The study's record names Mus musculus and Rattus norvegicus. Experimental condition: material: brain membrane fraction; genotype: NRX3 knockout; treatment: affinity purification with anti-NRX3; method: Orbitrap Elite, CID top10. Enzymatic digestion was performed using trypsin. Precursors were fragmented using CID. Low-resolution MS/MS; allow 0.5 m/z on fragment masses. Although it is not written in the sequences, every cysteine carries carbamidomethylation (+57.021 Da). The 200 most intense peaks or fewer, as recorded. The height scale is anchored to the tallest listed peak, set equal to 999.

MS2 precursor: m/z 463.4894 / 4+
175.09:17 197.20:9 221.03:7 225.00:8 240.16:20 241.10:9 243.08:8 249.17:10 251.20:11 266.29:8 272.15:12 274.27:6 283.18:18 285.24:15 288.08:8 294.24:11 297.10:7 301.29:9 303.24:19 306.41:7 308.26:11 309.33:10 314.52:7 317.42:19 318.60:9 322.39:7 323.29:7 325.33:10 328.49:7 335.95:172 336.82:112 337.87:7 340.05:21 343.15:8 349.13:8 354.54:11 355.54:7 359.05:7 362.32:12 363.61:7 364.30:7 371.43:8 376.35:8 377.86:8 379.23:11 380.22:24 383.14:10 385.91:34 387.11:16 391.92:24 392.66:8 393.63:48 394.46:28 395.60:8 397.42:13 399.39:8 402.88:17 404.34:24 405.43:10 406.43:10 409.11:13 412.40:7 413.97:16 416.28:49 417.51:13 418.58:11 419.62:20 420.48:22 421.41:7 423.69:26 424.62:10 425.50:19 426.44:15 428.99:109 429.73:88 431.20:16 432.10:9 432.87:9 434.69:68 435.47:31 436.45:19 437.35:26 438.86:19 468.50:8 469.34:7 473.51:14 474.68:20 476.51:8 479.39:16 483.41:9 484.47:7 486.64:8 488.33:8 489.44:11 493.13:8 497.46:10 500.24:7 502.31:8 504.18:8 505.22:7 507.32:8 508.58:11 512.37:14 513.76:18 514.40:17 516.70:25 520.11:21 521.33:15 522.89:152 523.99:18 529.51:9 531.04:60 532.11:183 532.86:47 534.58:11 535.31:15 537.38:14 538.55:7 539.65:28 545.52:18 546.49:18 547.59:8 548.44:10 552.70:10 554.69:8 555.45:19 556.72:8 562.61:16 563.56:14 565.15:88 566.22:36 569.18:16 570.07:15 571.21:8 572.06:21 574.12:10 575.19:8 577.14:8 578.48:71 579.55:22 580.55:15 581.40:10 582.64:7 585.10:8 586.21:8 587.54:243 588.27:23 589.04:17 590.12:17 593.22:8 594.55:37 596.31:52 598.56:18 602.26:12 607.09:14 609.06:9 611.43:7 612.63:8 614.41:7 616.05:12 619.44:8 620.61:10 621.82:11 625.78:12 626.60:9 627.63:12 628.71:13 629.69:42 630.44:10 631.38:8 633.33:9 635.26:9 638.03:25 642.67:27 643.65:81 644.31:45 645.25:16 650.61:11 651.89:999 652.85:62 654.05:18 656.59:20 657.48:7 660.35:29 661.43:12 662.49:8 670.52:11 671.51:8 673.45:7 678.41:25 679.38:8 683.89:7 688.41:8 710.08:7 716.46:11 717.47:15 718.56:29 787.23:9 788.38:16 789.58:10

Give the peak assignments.
y3 +LQR 416.28
y8^2 522.89
y9^2 +E 587.54
y10^2 +L 643.65
y10^3 429.73
b3 +HLE 380.22
b4 +G 437.35
b5 +Q 565.15
b6 +L 678.41
b7^2 +E 404.34
b6-H2O 660.35
b5 13C 566.22
b6-H2O 13C 661.43
b6 13C 679.38

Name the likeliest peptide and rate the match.
HLEGQLEEKNQELQR
Assignment confidence: high

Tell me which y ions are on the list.
y3, y8, y9 and y10.

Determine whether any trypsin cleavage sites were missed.
Yes: after K9 (1 in all).

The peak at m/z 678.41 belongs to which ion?
m/z 678.41, ion b6, the first 6 residues (HLEGQL), charge 1+.

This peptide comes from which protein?
Liprin-alpha-2 (Ppfia2, Q8BSS9, Mus musculus), residues 436 to 450 (not unique: other genes encoding it, 1).